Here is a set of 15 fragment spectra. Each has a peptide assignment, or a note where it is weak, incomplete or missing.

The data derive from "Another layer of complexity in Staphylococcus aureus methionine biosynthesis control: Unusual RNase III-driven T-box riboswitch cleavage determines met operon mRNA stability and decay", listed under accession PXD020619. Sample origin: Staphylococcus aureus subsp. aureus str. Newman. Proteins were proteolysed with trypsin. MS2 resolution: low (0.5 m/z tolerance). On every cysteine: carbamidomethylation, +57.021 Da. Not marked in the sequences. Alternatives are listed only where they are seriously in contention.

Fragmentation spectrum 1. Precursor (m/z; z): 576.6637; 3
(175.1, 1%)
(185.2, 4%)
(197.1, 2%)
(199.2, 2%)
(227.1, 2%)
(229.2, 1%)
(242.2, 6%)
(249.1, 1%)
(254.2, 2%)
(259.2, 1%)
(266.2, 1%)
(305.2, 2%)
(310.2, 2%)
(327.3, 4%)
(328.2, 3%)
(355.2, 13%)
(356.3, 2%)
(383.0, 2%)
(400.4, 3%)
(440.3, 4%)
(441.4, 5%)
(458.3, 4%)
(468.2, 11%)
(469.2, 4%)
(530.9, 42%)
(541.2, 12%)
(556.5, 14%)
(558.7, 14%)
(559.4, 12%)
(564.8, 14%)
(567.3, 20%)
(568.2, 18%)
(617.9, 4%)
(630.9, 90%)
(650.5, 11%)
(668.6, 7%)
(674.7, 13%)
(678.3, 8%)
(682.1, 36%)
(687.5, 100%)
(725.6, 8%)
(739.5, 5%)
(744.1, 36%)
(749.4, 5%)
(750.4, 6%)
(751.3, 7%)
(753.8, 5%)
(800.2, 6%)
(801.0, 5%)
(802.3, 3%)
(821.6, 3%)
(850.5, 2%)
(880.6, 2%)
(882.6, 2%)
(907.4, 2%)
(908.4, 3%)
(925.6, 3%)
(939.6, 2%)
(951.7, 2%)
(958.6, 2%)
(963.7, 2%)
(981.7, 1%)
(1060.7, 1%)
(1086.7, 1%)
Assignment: GALLITVPGK(+8)NDEVQR(+10)
Conf.: 0.99
Peak annotations: 185.2 y1; 242.2 b3; 327.3 a4; 355.2 b4; 356.3 b4+i; 440.3 a5; 468.2 b5; 469.2 b5+i; 530.9 y9²⁺; 541.2 y4; 630.9 y11²⁺; 668.6 b7; 687.5 y12²⁺; 744.1 y13²⁺; 958.6 b10; 963.7 y8

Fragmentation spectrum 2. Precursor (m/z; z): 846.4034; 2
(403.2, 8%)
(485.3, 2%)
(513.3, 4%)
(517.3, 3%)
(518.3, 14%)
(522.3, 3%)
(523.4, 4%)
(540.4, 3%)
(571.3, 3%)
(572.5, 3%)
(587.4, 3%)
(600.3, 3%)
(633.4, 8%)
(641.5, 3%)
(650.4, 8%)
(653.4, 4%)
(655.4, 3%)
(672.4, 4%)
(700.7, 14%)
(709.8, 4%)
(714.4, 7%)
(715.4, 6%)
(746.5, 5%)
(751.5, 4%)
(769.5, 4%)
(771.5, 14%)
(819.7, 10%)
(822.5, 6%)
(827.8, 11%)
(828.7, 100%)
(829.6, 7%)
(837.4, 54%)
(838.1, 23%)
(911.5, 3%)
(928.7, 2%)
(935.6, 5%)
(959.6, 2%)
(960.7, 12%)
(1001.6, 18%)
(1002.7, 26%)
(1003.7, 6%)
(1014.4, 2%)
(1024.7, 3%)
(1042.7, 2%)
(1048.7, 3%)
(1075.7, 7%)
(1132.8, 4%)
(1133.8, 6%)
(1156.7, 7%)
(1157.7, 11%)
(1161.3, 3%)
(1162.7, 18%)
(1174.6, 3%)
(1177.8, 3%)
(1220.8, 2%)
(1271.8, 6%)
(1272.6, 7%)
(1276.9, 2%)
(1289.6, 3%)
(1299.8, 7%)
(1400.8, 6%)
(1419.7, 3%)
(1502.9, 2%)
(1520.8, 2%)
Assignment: QYTHSDITLDDFTK(+8)
Conf.: 0.99
Peak annotations: 403.2 y3; 513.3 b4-NH3; 518.3 y4; 600.3 b5-NH3; 633.4 y5; 650.4 y11²⁺; 714.4 b6-H2O; 746.5 y6; 837.4 precursor-H2O²⁺; 960.7 y8; 1042.7 b9-NH3; 1075.7 y9; 1156.7 b10-H2O; 1157.7 b10-NH3; 1162.7 y10; 1174.6 b10; 1271.8 b11-H2O; 1272.6 b11-NH3; 1289.6 b11; 1299.8 y11; 1400.8 y12; 1419.7 b12-NH3; 1520.8 b13-NH3

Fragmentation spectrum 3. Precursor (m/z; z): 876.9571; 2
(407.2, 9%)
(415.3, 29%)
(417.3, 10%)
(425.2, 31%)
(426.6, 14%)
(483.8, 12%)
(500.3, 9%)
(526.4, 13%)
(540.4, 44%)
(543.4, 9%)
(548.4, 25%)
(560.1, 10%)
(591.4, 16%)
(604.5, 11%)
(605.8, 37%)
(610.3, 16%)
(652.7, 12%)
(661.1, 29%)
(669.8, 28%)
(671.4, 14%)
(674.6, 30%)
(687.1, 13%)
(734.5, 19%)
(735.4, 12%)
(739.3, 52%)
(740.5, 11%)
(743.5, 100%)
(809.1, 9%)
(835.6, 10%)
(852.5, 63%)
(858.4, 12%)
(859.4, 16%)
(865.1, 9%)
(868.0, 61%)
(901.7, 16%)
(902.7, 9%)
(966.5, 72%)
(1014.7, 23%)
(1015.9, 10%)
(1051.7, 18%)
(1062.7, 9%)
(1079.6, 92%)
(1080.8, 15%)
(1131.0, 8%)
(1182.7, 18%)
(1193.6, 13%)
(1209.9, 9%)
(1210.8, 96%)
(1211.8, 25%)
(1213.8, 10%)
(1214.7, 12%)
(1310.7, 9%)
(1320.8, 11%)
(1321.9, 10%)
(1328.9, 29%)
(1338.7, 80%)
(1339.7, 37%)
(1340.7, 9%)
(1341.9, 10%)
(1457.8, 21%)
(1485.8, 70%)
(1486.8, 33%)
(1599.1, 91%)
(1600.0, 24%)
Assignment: R(+10)EEGQEINLMQFIK(+8)
Conf.: 0.99
Peak annotations: 407.2 b3-H2O; 415.3 y3; 425.2 b3; 526.4 y4-NH3; 540.4 b9²⁺; 543.4 y4; 610.3 b5; 674.6 y5; 739.3 b6; 740.5 b6+i; 743.5 b12²⁺; 835.6 b7-NH3; 852.5 b7; 868.0 precursor-H2O²⁺; 901.7 y7; 902.7 y7+i; 966.5 b8; 1014.7 y8; 1015.9 y8+i; 1062.7 b9-NH3; 1079.6 b9; 1080.8 b9+i; 1193.6 b10-NH3; 1210.8 b10; 1211.8 b10+i; 1310.7 y11-H2O or a11; 1320.8 b11-H2O; 1321.9 b11-H2O+i; 1328.9 y11; 1338.7 b11; 1339.7 b11+i; 1457.8 y12; 1485.8 b12; 1486.8 b12+i; 1599.1 b13; 1600.0 b13+i

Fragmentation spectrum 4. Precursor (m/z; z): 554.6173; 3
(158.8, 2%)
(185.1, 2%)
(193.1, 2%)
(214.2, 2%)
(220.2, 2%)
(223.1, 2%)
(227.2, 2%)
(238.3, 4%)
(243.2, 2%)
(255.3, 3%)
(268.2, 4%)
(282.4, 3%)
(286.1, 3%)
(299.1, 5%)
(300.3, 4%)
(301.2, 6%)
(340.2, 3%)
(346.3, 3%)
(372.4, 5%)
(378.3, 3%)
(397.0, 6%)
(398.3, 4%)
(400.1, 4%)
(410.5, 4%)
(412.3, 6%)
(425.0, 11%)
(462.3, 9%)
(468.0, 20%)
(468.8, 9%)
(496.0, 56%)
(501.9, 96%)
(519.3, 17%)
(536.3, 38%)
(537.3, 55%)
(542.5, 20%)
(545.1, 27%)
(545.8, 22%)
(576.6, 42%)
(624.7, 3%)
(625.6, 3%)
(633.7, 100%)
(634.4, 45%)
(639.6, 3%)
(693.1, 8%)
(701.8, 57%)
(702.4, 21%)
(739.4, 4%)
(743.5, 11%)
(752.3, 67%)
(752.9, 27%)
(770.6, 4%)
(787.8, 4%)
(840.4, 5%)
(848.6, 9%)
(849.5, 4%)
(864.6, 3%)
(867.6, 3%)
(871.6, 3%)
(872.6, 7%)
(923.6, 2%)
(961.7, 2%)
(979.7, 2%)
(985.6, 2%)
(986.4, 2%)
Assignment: SATK(+8)DQTQTMNR(+10)PR(+10)
Conf.: 0.99
Peak annotations: 185.1 y1; 378.3 b4-H2O; 501.9 y12³⁺; 576.6 y9²⁺; 633.7 y10²⁺; 701.8 y11²⁺; 739.4 b13²⁺; 743.5 y12-H2O²⁺; 752.3 y12²⁺; 787.8 y13²⁺

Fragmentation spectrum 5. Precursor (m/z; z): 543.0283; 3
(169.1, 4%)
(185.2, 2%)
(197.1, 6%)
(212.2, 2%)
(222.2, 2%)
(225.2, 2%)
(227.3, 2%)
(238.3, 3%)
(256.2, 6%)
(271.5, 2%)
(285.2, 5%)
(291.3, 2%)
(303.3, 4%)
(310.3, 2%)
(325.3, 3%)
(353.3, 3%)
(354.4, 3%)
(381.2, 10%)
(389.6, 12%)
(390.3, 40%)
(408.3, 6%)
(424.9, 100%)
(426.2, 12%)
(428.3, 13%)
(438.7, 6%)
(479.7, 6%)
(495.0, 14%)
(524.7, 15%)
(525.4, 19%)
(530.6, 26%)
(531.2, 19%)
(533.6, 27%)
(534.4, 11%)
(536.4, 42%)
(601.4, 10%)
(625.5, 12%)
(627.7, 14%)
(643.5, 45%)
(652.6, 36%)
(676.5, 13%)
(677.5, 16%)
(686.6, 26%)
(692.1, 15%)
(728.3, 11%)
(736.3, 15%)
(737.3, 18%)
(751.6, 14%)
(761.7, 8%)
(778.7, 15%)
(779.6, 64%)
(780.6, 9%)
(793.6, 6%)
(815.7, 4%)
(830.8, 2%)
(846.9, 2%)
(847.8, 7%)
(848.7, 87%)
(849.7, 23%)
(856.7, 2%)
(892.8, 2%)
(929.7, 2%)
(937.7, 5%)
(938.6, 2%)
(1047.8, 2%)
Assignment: K(+8)R(+10)PATAK(+8)PVLLGITK(+8)
Conf.: 0.99
Peak annotations: 238.3 y2-H2O; 256.2 y2; 303.3 b2; 390.3 b7²⁺; 408.3 y4-H2O; 424.9 y8²⁺; 426.2 y4; 601.4 b11²⁺; 625.5 b6-H2O; 643.5 b6; 652.6 y6; 677.5 b13-H2O²⁺; 686.6 b13²⁺; 728.3 b14-H2O²⁺; 737.3 b14²⁺ or y14-H2O²⁺; 751.6 y7; 779.6 b7; 780.6 b7+i; 848.7 y8; 849.7 y8+i

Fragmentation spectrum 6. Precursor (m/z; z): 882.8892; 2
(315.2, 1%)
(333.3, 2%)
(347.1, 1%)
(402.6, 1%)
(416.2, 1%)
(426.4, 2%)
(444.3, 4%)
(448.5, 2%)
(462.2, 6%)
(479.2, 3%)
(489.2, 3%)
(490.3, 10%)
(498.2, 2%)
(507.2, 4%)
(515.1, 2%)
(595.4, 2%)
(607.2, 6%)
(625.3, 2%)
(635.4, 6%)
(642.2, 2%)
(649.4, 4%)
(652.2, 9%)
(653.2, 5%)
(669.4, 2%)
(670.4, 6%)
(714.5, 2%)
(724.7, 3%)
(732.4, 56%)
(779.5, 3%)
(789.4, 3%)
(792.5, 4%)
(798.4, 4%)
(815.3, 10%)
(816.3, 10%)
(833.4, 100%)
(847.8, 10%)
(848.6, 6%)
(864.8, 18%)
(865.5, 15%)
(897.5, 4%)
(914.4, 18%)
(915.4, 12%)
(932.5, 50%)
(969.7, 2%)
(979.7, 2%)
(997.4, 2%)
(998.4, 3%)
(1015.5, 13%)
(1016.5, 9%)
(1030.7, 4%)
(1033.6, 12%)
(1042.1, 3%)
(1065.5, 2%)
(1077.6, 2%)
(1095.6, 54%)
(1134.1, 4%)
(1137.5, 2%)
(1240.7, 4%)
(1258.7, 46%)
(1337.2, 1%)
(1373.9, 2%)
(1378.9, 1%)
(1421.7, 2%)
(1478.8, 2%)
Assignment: NGN(deam)GYYYVTPNSDTAK
Conf.: 0.50
Could also be: N(deam)GNGYYYVTPNSDTAK (confidence 0.45)
The doubt is over which residue is modified.
Peak annotations, assuming the first: 479.2 a5; 489.2 b5-H2O; 490.3 b5-NH3; 507.2 b5; 635.4 y6; 642.2 a6; 652.2 b6-H2O; 670.4 b6; 732.4 y7; 815.3 b7-H2O; 833.4 y8; 914.4 b8-H2O; 932.5 y9 or b8; 1015.5 b9-H2O; 1033.6 b9; 1077.6 y10-H2O; 1095.6 y10; 1240.7 y11-H2O; 1258.7 y11; 1421.7 y12; 1478.8 y13

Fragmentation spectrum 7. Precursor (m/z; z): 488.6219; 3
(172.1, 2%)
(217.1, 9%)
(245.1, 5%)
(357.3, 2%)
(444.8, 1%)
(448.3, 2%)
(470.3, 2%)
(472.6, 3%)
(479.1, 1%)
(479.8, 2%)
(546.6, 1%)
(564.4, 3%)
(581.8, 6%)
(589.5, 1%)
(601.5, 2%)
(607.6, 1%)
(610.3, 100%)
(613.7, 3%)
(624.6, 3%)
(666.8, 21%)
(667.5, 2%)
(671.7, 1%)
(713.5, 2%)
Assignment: MLGPTGIGVLFGK(+8)R(+10)
Conf.: 0.60
Could also be: another sequence or form (confidence 0.40)
Peak annotations: 217.1 a2; 245.1 b2; 470.3 b10²⁺; 581.8 y11²⁺; 610.3 y12²⁺; 666.8 y13²⁺

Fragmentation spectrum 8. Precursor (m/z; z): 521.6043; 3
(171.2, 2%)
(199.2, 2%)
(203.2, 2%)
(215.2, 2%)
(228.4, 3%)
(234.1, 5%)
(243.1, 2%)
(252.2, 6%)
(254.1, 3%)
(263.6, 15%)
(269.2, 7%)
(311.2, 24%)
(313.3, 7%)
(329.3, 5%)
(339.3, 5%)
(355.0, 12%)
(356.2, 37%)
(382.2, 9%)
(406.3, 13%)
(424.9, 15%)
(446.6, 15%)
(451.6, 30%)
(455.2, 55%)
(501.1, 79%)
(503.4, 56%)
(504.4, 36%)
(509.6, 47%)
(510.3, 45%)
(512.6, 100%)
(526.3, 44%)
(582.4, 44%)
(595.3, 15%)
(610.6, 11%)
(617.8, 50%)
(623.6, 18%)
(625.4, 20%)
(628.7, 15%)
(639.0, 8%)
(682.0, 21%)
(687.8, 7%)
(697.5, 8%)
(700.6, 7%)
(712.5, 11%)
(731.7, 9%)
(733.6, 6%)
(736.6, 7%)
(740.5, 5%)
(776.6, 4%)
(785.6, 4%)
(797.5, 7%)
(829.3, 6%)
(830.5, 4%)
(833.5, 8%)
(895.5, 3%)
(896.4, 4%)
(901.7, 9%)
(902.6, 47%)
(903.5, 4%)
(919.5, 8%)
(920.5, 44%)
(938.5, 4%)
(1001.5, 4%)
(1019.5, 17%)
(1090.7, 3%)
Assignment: EAQAEADK(+8)SVAVSNK(+8)
Conf.: 0.99
Peak annotations: 228.4 y4²⁺; 252.2 y2-NH3; 263.6 y5²⁺; 269.2 y2; 311.2 b3-H2O; 313.3 y6²⁺; 329.3 b3; 339.3 y3-NH3; 356.2 y3; 382.2 b4-H2O; 424.9 y8²⁺; 455.2 y4; 526.3 y5; 582.4 y11²⁺; 595.3 b12-H2O²⁺; 617.8 y12²⁺; 625.4 y6; 639.0 b13-H2O²⁺; 682.0 y13²⁺; 712.5 y7; 938.5 b9; 1019.5 b10-H2O

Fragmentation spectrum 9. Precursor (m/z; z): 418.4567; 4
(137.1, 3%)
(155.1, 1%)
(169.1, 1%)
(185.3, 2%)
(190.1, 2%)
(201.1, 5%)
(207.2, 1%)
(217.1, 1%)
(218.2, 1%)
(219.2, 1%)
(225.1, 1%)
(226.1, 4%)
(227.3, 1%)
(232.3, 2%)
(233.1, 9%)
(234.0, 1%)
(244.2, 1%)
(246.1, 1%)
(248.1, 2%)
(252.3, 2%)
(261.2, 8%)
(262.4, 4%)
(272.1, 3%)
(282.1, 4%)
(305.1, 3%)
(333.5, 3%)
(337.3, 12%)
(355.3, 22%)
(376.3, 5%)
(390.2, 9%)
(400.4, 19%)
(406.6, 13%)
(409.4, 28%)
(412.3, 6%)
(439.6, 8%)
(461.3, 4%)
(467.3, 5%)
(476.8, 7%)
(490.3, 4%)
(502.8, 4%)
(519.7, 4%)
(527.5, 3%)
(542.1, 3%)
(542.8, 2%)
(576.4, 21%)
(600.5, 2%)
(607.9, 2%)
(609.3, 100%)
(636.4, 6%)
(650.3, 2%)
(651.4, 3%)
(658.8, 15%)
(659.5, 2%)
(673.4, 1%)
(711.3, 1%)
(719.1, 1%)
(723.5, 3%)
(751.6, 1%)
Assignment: DFFLHHGFTDVEAK(+8)
Conf.: 0.70
Could also be: another sequence or form (confidence 0.30)
Peak annotations: 137.1 y1-H2O; 226.1 y2; 337.3 y3-H2O; 355.3 y3; 400.4 y7-H2O²⁺; 406.6 b10³⁺; 409.4 y7²⁺; 439.6 b11³⁺; 609.3 b10²⁺; 658.8 b11²⁺; 723.5 b12²⁺

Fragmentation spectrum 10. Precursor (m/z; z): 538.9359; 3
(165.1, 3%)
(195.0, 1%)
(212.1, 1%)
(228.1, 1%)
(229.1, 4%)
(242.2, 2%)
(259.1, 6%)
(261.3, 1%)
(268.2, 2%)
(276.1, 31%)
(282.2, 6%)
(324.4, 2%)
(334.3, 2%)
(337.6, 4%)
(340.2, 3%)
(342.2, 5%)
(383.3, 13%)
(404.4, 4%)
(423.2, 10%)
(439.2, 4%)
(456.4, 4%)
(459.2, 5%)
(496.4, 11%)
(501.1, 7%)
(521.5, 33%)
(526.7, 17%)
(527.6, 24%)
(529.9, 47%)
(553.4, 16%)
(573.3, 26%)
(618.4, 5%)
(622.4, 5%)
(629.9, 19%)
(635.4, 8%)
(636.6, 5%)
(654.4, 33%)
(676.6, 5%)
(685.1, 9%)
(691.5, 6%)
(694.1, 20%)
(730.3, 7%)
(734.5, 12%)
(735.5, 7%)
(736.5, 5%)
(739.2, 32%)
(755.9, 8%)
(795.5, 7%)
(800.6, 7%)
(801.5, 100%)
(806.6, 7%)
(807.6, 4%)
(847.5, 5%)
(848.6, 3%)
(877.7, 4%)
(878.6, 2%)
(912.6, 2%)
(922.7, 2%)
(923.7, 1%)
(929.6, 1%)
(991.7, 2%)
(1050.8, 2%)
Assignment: NNQIIDTYHSMIR(+10)
Conf.: 0.65
Could also be: another sequence or form (confidence 0.35)
Peak annotations: 229.1 b2; 459.2 y7²⁺; 501.1 y12³⁺; 573.3 y9²⁺; 629.9 y10²⁺; 635.4 y5-H2O; 685.1 y11-H2O²⁺; 694.1 y11²⁺

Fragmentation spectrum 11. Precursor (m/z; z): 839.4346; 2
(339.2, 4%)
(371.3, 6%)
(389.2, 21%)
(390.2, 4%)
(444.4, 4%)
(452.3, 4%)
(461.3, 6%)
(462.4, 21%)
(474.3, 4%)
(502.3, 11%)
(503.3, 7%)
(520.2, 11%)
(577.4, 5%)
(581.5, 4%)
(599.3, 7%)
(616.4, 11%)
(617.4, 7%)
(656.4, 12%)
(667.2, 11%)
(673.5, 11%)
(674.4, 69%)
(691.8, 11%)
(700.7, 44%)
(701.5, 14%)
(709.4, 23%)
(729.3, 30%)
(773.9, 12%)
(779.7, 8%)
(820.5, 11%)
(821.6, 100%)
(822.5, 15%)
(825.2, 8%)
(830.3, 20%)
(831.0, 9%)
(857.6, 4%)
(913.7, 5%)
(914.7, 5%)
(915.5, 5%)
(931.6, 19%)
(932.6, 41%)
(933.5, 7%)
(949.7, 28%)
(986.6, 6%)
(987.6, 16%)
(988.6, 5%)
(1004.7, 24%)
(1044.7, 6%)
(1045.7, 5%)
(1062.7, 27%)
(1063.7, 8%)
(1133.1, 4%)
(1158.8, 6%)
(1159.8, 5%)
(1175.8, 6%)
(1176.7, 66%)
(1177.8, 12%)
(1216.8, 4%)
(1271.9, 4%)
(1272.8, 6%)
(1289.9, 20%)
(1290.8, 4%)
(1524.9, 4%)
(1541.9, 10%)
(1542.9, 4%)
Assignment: MEQINIQFPDGNK(+8)K(+8)
Conf.: 0.99
Peak annotations: 371.3 b3-H2O; 389.2 b3; 390.2 b3+i; 444.4 y4-H2O; 462.4 y4; 474.3 a4; 502.3 b4; 577.4 y5; 599.3 b5-NH3; 616.4 b5; 656.4 y6-H2O; 674.4 y6; 700.7 y12-H2O²⁺; 709.4 y12²⁺; 729.3 b6; 773.9 y13²⁺; 821.6 y7; 822.5 y7+i; 830.3 precursor-H2O²⁺; 857.6 b7; 931.6 y8-H2O; 932.6 y8-NH3; 933.5 y8-NH3+i; 949.7 y8; 986.6 b8-H2O; 987.6 b8-NH3; 988.6 b8-NH3+i; 1004.7 b8; 1044.7 y9-H2O; 1062.7 y9; 1063.7 y9+i; 1158.8 y10-H2O; 1176.7 y10; 1177.8 y10+i; 1216.8 b10; 1271.9 y11-H2O; 1272.8 y11-NH3; 1289.9 y11; 1290.8 y11+i

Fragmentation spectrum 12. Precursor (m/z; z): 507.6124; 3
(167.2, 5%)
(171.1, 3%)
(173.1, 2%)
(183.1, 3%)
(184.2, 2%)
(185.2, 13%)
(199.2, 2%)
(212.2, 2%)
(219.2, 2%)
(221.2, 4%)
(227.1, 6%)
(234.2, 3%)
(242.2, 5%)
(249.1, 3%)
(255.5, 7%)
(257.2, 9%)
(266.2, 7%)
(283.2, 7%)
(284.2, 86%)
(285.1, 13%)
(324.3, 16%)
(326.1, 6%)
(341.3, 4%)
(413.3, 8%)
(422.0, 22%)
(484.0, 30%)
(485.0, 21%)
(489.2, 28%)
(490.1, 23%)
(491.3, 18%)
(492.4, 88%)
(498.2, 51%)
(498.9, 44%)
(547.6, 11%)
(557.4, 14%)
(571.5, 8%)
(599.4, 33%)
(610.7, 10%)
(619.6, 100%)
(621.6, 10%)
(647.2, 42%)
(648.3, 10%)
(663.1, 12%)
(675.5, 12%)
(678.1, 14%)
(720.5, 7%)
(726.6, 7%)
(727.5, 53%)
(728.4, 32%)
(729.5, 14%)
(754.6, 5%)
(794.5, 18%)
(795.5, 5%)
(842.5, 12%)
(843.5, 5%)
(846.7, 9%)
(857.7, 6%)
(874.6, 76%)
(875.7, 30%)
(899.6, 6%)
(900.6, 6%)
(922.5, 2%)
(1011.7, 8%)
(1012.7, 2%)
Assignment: R(+10)IYGVQFHPEVR(+10)
Conf.: 0.99
Peak annotations: 167.2 y1-H2O; 185.2 y1; 284.2 y2; 324.3 y5²⁺; 413.3 y3; 492.4 y4-H2O; 599.4 b5; 619.6 b10²⁺; 621.6 y10²⁺; 678.1 y11²⁺; 727.5 b6; 728.4 b6+i; 794.5 y6; 795.5 y6+i; 874.6 b7; 875.7 b7+i; 922.5 y7; 1011.7 b8; 1012.7 b8+i

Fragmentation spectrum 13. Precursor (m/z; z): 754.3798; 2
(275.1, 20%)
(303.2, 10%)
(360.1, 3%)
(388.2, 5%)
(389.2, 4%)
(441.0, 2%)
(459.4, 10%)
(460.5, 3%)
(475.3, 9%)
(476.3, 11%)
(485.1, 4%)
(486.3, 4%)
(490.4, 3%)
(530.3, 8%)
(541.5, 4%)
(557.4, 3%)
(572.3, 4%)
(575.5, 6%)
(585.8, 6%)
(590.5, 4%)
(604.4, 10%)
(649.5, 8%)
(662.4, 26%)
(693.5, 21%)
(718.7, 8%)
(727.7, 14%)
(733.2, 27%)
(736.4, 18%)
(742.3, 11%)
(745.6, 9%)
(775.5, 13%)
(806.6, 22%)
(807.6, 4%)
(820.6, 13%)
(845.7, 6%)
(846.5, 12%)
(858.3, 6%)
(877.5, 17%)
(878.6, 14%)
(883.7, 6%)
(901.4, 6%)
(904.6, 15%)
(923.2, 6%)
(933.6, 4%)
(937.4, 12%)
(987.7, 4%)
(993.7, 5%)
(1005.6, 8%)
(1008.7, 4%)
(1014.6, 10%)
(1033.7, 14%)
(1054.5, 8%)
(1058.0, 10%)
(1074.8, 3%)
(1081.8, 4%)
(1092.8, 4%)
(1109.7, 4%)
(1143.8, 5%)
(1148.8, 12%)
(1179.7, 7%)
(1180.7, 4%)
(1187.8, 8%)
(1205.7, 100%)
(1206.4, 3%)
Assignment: (+26)-YLGDEEISVSELK
Conf.: 0.85
Could also be: another sequence or form (confidence 0.15)
Peak annotations: 275.1 a2; 303.2 b2; 459.4 y4-NH3; 460.5 y4-NH3+i; 475.3 b4; 476.3 y4; 557.4 y5-H2O; 575.5 y5; 604.4 b5; 662.4 y6; 745.6 precursor-H2O²⁺; 775.5 y7; 846.5 b7; 904.6 y8; 933.6 b8; 1014.6 b9-H2O; 1033.7 y9; 1148.8 y10; 1205.7 y11

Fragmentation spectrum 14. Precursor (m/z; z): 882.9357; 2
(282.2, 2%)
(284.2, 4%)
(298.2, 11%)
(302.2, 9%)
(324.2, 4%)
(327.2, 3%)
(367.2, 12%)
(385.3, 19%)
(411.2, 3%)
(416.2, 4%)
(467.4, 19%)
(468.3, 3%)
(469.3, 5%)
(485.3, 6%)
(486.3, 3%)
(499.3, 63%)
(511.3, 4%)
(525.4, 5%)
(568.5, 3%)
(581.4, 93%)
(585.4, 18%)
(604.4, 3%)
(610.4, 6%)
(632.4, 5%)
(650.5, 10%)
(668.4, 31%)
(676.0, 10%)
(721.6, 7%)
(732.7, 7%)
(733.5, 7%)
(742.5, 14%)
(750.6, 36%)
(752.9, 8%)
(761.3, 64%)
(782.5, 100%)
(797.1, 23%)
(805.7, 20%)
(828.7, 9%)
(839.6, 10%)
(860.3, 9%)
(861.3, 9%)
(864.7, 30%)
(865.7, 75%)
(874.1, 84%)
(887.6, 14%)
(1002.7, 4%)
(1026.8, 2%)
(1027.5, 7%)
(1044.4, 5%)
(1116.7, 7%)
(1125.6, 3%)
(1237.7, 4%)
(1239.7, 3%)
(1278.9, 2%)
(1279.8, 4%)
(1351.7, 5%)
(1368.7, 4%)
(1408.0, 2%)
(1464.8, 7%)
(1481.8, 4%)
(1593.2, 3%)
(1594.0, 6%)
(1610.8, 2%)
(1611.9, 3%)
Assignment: QDNQYNDR(+10)PLNIEK(+8)
Conf.: 0.99
Peak annotations: 284.2 y2; 469.3 b4-NH3; 511.3 y4; 632.4 b5-NH3; 676.0 b11-H2O²⁺; 721.6 y6; 761.3 y12²⁺; 797.1 b13-H2O²⁺; 805.7 b13²⁺; 860.3 b7-H2O; 861.3 b7-NH3; 874.1 precursor-H2O²⁺; 887.6 y7; 1002.7 y8; 1027.5 b8-NH3; 1044.4 b8; 1116.7 y9; 1237.7 b10-NH3; 1279.8 y10; 1351.7 b11-NH3; 1368.7 b11; 1464.8 b12-NH3; 1481.8 b12; 1610.8 b13

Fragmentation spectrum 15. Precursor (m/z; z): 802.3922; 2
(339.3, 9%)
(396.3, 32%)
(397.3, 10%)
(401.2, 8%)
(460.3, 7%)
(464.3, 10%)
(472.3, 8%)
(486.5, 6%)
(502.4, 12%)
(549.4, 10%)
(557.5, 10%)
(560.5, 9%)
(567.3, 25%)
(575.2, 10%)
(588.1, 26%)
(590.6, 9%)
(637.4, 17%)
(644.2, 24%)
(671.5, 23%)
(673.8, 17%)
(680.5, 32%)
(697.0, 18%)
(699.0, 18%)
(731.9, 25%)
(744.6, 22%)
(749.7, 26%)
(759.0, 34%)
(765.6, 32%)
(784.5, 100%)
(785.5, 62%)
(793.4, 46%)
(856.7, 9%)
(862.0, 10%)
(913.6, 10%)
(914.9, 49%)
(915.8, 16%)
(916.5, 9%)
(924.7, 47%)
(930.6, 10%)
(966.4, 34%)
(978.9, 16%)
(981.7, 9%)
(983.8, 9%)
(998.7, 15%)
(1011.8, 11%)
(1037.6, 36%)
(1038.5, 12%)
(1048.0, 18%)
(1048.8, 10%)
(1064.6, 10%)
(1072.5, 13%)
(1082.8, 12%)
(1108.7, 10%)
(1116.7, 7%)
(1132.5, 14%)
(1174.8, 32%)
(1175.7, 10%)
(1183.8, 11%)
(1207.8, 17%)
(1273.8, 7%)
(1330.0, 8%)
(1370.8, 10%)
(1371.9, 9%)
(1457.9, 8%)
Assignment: SAGDVHLEPMAVYSK
Conf.: 0.99
Peak annotations: 397.3 y3; 549.4 b6-H2O; 567.3 b6 or y5; 588.1 y10²⁺; 637.4 y11²⁺; 680.5 b7; 759.0 y14²⁺; 793.4 precursor-H2O²⁺; 924.7 y8; 1037.6 y9; 1038.5 y9+i; 1108.7 b11; 1174.8 y10; 1175.7 y10+i; 1207.8 b12; 1273.8 y11; 1370.8 b13; 1371.9 b13+i; 1457.9 b14